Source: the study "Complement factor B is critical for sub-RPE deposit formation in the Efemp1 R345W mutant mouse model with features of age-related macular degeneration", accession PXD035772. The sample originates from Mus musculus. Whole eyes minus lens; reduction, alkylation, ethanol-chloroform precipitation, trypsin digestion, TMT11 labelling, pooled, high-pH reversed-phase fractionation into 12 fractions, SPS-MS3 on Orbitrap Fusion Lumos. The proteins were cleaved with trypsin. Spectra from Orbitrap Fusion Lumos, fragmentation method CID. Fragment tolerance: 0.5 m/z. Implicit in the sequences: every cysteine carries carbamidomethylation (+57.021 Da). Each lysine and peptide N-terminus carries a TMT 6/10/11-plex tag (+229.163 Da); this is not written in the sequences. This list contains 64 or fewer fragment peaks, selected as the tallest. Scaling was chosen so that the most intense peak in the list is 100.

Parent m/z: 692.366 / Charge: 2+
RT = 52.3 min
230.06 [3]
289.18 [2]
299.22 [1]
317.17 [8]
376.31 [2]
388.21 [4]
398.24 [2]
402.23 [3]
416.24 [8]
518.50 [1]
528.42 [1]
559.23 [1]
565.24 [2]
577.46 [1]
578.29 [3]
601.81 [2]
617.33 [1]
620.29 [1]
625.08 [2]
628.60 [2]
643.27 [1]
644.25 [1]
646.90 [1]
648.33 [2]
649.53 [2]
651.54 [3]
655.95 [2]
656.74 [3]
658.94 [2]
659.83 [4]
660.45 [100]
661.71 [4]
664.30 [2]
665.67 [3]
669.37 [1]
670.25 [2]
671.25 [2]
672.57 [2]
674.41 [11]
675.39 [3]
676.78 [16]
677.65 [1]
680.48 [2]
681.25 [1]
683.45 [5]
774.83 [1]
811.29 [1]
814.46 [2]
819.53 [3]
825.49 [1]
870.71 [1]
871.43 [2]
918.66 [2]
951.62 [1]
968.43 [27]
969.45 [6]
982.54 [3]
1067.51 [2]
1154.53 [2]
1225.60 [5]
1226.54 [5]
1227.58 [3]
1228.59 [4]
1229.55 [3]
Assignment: SVP[+15.9949]GPMGPSGPR (0.50) / anything else (0.50)
Peak labels:
y10 or b8 968.43
y4 or b2 416.24
b1 317.17
a2 388.21
b7 871.43
y11 1067.51
b6 814.46